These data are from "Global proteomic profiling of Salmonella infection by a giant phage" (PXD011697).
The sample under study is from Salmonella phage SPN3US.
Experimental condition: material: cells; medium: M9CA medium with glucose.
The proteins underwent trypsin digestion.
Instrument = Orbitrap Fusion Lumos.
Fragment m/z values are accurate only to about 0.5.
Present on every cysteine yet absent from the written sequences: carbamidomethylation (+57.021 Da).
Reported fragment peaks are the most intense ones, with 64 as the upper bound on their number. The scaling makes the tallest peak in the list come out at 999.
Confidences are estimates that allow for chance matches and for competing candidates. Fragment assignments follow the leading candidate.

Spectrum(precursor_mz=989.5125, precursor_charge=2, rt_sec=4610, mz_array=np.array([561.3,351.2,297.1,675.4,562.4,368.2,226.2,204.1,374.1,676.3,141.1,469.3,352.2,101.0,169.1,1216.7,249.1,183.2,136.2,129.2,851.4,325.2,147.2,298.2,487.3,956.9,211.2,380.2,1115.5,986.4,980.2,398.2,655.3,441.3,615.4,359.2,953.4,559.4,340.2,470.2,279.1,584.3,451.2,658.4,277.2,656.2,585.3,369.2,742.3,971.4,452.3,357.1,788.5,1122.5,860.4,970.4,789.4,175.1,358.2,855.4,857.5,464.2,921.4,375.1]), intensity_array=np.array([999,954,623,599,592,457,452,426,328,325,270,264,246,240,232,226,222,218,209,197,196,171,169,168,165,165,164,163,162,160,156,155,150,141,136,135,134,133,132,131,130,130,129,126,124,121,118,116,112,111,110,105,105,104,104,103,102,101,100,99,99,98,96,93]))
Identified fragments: y1+ +R at 175.1, y3+ +AL at 359.2, y4+ +Q at 487.3, y5+ +K at 615.4, y7+ +EI at 857.5, y8+ +E at 986.4, y9+ +E at 1115.5, y10+ +T at 1216.7, b2+ +YL at 277.2, y4-H2O+ at 469.3, a2+ at 249.1
Peptide: YLGGEELTEEEIKQALR, probability 90%
Modified residues: none | Molecular formula: C86H140N22O31 | Cleavages seen: 9 of 16 | Measured neutral mass: 1977.010 Da | Order not shown by the fragments: Y1-L2, G3-L7, E11-I12, A15-L16